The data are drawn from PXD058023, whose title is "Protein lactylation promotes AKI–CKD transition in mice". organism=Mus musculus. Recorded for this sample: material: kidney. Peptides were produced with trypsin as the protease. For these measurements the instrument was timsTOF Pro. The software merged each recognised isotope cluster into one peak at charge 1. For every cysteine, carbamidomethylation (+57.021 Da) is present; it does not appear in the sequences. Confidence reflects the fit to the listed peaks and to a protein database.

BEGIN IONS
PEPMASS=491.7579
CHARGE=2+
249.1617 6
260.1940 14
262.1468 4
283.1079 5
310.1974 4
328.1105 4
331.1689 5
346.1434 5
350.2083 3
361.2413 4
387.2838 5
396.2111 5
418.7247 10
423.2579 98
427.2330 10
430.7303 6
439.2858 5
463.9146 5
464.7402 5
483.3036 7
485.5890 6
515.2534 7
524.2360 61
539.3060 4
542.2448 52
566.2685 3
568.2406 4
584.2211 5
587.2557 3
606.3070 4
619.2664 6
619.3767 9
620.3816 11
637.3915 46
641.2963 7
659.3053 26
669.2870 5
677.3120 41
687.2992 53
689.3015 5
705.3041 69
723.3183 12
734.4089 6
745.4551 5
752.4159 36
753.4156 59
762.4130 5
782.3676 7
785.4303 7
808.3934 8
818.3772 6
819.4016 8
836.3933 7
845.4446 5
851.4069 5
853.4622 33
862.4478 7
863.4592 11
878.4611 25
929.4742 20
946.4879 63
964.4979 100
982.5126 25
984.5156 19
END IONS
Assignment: ETDK(hib)YIK
P(correct): 0.85
Competing matches: none of these (0.15)
Molecular formula: C44H71N9O16
Calculated monoisotopic mass: 981.5019 Da
Error: -0.6 ppm
Intensity explained: 37%
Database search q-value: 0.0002
Observed mass: 981.501 Da
Order not fixed by the main ion series: none
Ions assigned: 260.1940 (y2), 328.1105 (b3-H2O), 418.7247 (y6-NH3++), 423.2579 (y3), 427.2330 (y6++), 542.2448 (b4-H2O), 606.3070 (int DK(hib)YI), 619.3767 (y4-H2O), 637.3915 (y4), 705.3041 (b5-H2O), 723.3183 (b5), 734.4089 (y5-H2O), 752.4159 (y5), 818.3772 (b6-H2O), 836.3933 (b6), 853.4622 (y6)